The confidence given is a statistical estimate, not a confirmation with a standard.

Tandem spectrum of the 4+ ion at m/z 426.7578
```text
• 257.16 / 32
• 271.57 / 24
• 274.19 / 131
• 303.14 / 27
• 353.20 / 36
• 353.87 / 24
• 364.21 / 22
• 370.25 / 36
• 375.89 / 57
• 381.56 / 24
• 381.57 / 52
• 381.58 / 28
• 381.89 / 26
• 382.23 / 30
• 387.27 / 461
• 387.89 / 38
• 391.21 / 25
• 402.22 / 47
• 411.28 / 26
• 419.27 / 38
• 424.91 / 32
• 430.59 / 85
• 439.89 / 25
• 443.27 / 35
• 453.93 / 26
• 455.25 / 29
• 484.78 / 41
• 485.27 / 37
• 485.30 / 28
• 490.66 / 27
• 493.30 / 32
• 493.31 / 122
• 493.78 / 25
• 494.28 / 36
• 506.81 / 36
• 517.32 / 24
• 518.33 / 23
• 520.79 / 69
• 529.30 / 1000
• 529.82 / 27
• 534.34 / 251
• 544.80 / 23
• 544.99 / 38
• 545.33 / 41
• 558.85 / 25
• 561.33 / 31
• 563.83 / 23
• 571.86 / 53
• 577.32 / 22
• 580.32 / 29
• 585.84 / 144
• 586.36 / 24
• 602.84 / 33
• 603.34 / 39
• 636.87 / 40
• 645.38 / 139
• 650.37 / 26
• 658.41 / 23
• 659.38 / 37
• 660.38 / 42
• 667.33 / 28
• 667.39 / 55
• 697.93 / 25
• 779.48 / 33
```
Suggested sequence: AYRPIRKGDIFLVR (confident)
Calculated mass: 1702.9995 Da
Error: +1.5 ppm
Matched intensity: 57%
Cleavages seen: 7 of 13
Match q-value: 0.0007
Protein match: Transitional endoplasmic reticulum ATPase (Vcp, Q01853)
Residues: 142-155
Taxon: Mus musculus
Neutral mass: 1703.002 Da
Residues the ladder does not order: Y2-R3, P4-K7, G8-D9, V13-R14
Ions assigned: y2 at 274.19 | y3 at 387.27 | y4 at 534.34 | y13(3+) at 544.99 | b3 at 391.21 | b7(2+) at 443.27 | b9(2+) at 529.30 | b9(3+) at 353.20 | b10(2+) at 585.84 | b11(2+) at 659.38 | y2-NH3 at 257.16 | y4-NH3 at 517.32 | b9-NH3(2+) at 520.79 | b10-NH3(2+) at 577.32 | b11-H2O(2+) at 650.37 | internal PIRKGD at 667.39

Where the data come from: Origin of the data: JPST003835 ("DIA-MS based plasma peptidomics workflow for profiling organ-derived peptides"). Origin (species): Mus musculus. The study builds a DIA-MS peptidomics workflow for mouse plasma, using organ-derived peptides to make empirical spectral libraries. Peptide extracts from plasma and eleven organs were acquired by DDA and DIA, used to build libraries, and then applied to plasma DIA data. Protease treatment was omitted before the peptides were measured. Data were collected on timsTOF HT.